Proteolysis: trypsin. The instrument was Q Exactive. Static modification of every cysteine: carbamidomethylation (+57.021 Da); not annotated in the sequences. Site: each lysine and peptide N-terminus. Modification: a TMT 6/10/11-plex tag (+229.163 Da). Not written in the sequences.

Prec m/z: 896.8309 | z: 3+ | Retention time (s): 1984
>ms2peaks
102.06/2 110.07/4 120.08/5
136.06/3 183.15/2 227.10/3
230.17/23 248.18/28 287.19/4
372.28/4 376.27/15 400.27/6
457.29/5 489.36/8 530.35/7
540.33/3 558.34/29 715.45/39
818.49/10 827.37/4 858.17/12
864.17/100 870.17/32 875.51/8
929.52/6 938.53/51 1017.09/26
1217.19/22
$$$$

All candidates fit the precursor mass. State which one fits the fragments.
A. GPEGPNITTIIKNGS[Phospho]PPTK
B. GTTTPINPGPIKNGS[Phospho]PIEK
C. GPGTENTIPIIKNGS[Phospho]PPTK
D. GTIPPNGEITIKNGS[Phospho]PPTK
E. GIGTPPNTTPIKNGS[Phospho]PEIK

Best fit: E
b and y ions matched to peaks: 2 for A, 5 for B, 2 for C, 2 for D and 9 for E.

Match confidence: 99%
Fragment assignments: 864.17: p-H3PO4 3+, 938.53: b15-H3PO4 2+, 715.45: y4, 558.34: b4, 1017.09: y15-H3PO4 2+, 230.17: cleaved tag, 376.27: y1, 818.49: b12 2+, 875.51: b13 2+, 489.36: y2, 530.35: a4, 400.27: b2, 457.29: b3, 372.28: a2, 287.19: b1, 540.33: b4-H2O, 227.10: internal PE, 102.06: immonium E